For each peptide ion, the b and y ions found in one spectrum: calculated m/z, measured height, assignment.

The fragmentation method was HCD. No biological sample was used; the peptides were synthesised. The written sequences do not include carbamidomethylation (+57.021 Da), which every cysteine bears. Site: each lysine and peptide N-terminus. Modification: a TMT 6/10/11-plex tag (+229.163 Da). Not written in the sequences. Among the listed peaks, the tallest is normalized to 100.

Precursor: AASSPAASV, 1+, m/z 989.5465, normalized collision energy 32
(205.118;1) <y2>
(276.155;2) <y3>
(301.207;30) <b1>
(372.244;42) <b2>
(444.245;22) <y5>
(459.276;54) <b3>
(531.277;4) <y6>
(546.308;100) <b4>
(643.361;2) <b5>
(714.398;38) <b6>
(785.435;41) <b7>
(872.468;21) <b8>

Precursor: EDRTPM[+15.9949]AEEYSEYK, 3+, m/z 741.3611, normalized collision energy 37
(270.173;2) <y2++>
(315.674;23) <b3++>
(359.213;14) <b1>
(366.198;12) <b4++>
(376.276;64) <y1>
(414.724;2) <b5++>
(474.240;44) <b2>
(488.242;7) <b6++>
(523.761;2) <b7++>
(539.339;91) <y2>
(588.282;13) <b8++>
(588.785;5) <y7++>
(630.341;8) <b3>
(652.803;18) <b9++>
(668.382;43) <y3>
(734.335;5) <b10++>
(746.347;13) <y10++>
(755.414;100) <y4>
(777.851;5) <b11++>
(796.871;9) <y11++>
(842.372;9) <b12++>
(874.922;5) <y12++>
(918.477;57) <y5>
(923.904;4) <b13++>
(932.435;4) <y13++>
(1046.514;2) <b7>
(1047.520;30) <y6>
(1175.556;3) <b8>
(1176.562;14) <y7>
(1247.599;13) <y8>
(1304.599;3) <b9>
(1846.800;4) <b13>

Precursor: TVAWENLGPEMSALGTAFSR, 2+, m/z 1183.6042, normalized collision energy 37
(175.119;17) <y1>
(331.218;57) <b1>
(409.219;7) <y3>
(430.286;89) <b2>
(480.257;10) <y4>
(501.323;100) <b3>
(638.326;16) <y6>
(687.403;32) <b4>
(751.410;6) <y7>
(816.445;56) <b5>
(822.447;6) <y8>
(909.479;15) <y9>
(930.488;44) <b6>
(1040.519;17) <y10>
(1043.572;28) <b7>
(1100.594;17) <b8>
(1266.615;16) <y12>
(1323.636;43) <y13>
(1436.720;11) <y14>
(1550.763;13) <y15>

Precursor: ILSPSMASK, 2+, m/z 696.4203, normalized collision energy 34
(343.254;100) <b1>
(376.276;20) <y1>
(425.239;4) <y6++>
(456.338;74) <b2>
(463.308;24) <y2>
(468.755;2) <y7++>
(534.345;21) <y3>
(543.370;82) <b3>
(665.385;11) <y4>
(727.455;7) <b5>
(752.417;10) <y5>
(849.470;85) <y6>
(858.496;7) <b6>
(929.533;8) <b7>
(936.502;48) <y7>
(1016.565;5) <b8>
(1049.586;50) <y8>

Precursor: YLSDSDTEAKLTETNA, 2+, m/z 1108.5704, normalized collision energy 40
(393.234;100) <b1>
(506.318;39) <b2>
(593.350;14) <b3>
(708.377;63) <b4>
(784.914;24) <b10++>
(795.409;5) <b5>
(841.456;10) <b11++>
(910.436;45) <b6>
(956.501;8) <b13++>
(1005.578;8) <y7>
(1011.483;7) <b7>
(1076.615;7) <y8>
(1140.526;19) <b8>
(1211.563;11) <b9>

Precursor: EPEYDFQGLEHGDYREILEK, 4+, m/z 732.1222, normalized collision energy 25
(359.213;9) <b1>
(376.276;5) <y1>
(496.938;15) <y10+++>
(505.318;6) <y2>
(539.953;6) <y11+++>
(577.647;3) <y12+++>
(585.308;7) <b3>
(590.350;100) <y7++>
(596.654;14) <y13+++>
(618.402;5) <y3>
(639.341;5) <y14+++>
(647.864;3) <y8++>
(676.375;24) <y9++>
(688.363;32) <y15+++>
(689.320;3) <b15+++>
(726.706;5) <y16+++>
(744.904;34) <y10++>
(748.371;4) <b4>
(770.029;6) <b17+++>
(781.060;3) <y17+++>
(787.870;11) <b11++>
(809.425;32) <y11++>
(816.381;2) <b12++>
(850.738;2) <b19+++>
(856.425;11) <y19+++>
(863.398;38) <b5>
(865.967;7) <y12++>
(873.894;82) <b13++>
(894.478;40) <y13++>
(958.507;10) <y14++>
(1010.467;11) <b6>
(1138.525;7) <b7>
(1179.693;1) <y7>
(1195.547;9) <b8>
(1308.631;3) <b9>
(1437.674;5) <b10>

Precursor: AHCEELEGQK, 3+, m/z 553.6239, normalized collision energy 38
(299.652;21) <b3++>
(301.207;11) <b1>
(364.173;59) <b4++>
(376.276;50) <y1>
(428.695;100) <b5++>
(438.266;35) <b2>
(485.237;16) <b6++>
(504.334;7) <y2>
(549.758;6) <b7++>
(561.356;60) <y3>
(598.297;9) <b3>
(690.398;39) <y4>
(727.339;8) <b4>
(803.482;12) <y5>
(856.382;19) <b5>
(932.525;5) <y6>

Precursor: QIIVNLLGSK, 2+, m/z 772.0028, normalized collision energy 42
(358.229;100) <b1>
(376.276;18) <y1>
(463.308;14) <y2>
(471.313;72) <b2>
(520.329;38) <y3>
(584.397;48) <b3>
(633.413;23) <y4>
(683.465;22) <b4>
(746.497;11) <y5>
(797.508;27) <b5>
(860.540;15) <y6>
(910.592;10) <b6>
(959.609;11) <y7>
(1023.676;3) <b7>
(1072.693;6) <y8>
(1080.698;1) <b8>
(1185.777;3) <y9>

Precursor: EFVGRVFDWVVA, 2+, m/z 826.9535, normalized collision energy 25
(189.123;5) <y2>
(359.213;5) <b1>
(474.271;2) <y4>
(506.281;2) <b2>
(532.808;3) <b7++>
(590.322;72) <b8++>
(605.350;2) <b3>
(683.361;14) <b9++>
(732.896;75) <b10++>
(782.430;100) <b11++>
(1048.557;2) <y9>
(1147.626;2) <y10>
(1179.636;3) <b8>
(1294.694;3) <y11>
(1365.715;2) <b9>
(1464.784;4) <b10>

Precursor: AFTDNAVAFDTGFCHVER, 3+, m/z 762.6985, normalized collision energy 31
(175.119;8) <y1>
(301.207;4) <b1>
(403.230;6) <y3>
(503.232;27) <y8++>
(540.289;6) <y4>
(549.323;4) <b3>
(634.280;7) <y10++>
(664.350;23) <b4>
(669.798;7) <y11++>
(700.320;15) <y5>
(719.333;5) <y12++>
(778.393;53) <b5>
(847.388;6) <y6>
(849.430;100) <b6>
(904.409;29) <y7>
(948.499;28) <b7>
(1005.457;34) <y8>
(1019.536;27) <b8>
(1120.484;40) <y9>
(1267.552;35) <y10>
(1281.631;7) <b10>
(1338.590;51) <y11>

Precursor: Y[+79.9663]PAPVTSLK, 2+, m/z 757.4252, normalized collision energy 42
(376.276;53) <y1>
(437.284;3) <y6++>
(473.200;100) <b1>
(489.360;20) <y2>
(521.329;2) <y8++>
(570.253;16) <b2>
(576.392;26) <y3>
(641.290;30) <b3>
(677.440;36) <y4>
(738.343;2) <b4>
(776.508;5) <y5>
(837.411;7) <b5>
(873.561;37) <y6>
(944.598;5) <y7>
(1041.651;23) <y8>

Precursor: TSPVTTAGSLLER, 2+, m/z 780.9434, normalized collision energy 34
(175.119;99) <y1>
(304.162;8) <y2>
(331.218;93) <b1>
(417.246;12) <y3>
(418.250;100) <b2>
(515.303;3) <b3>
(530.330;5) <y4>
(572.322;3) <y11++>
(614.371;28) <b4>
(617.362;5) <y5>
(674.383;14) <y6>
(715.419;20) <b5>
(745.420;16) <y7>
(816.466;14) <b6>
(846.468;17) <y8>
(887.504;12) <b7>
(944.525;8) <b8>
(947.516;25) <y9>
(1031.557;18) <b9>
(1046.584;7) <y10>
(1143.637;71) <y11>
(1144.641;36) <b10>
(1230.669;42) <y12>
(1257.725;6) <b11>
(1386.768;14) <b12>

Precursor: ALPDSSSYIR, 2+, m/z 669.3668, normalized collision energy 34
(175.119;61) <y1>
(288.203;7) <y2>
(301.207;89) <b1>
(414.291;91) <b2>
(451.266;5) <y3>
(462.725;5) <y8++>
(625.330;4) <y5>
(626.371;60) <b4>
(712.362;100) <y6>
(800.435;7) <b6>
(827.389;6) <y7>
(887.467;31) <b7>
(924.442;68) <y8>
(1037.526;18) <y9>
(1050.531;19) <b8>
(1163.615;10) <b9>

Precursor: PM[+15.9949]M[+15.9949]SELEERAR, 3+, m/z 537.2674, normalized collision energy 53
(175.119;100) <y1>
(201.632;36) <y3++>
(246.156;57) <y2>
(266.154;71) <y4++>
(327.223;7) <b1>
(330.675;5) <y5++>
(387.217;34) <y6++>
(402.257;15) <y3>
(451.738;23) <y7++>
(474.258;19) <b2>
(495.254;22) <y8++>
(531.300;12) <y4>
(660.342;8) <y5>
(773.426;7) <y6>
(902.469;3) <y7>
(989.501;5) <y8>